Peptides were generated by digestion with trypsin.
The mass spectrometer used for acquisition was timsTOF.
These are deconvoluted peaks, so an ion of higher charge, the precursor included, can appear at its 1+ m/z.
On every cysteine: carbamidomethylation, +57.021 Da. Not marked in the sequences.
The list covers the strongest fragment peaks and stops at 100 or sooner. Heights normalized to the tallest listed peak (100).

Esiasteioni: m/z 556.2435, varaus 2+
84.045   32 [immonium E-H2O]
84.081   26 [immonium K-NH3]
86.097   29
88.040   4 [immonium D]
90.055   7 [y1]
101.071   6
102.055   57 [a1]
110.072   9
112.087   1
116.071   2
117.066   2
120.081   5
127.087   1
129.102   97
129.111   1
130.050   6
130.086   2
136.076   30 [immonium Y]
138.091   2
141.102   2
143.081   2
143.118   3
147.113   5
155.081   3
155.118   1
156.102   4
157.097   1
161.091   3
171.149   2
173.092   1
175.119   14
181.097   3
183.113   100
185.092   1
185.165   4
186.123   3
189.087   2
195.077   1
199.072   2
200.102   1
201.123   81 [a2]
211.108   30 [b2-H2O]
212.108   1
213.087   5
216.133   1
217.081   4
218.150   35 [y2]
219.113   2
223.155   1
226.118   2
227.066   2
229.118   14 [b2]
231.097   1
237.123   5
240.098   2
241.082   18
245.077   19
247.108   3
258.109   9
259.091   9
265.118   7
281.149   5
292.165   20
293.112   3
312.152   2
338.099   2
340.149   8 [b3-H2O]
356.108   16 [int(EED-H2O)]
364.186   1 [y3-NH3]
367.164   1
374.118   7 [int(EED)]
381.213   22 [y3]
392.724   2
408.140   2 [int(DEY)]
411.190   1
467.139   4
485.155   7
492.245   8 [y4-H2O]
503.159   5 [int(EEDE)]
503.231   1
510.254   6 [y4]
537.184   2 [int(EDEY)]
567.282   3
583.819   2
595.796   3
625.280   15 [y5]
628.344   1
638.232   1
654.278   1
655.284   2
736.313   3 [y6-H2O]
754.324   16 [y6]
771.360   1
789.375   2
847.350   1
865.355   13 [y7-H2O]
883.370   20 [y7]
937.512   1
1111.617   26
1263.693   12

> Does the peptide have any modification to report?
No, nothing to report.

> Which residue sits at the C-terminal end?
Alanine [A].

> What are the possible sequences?
EVEEDEYKA (confidence 0.99)

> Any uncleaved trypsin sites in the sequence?
1, after K8.

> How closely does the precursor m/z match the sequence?
The error is +0.7 ppm, given a calculated m/z of 556.2431.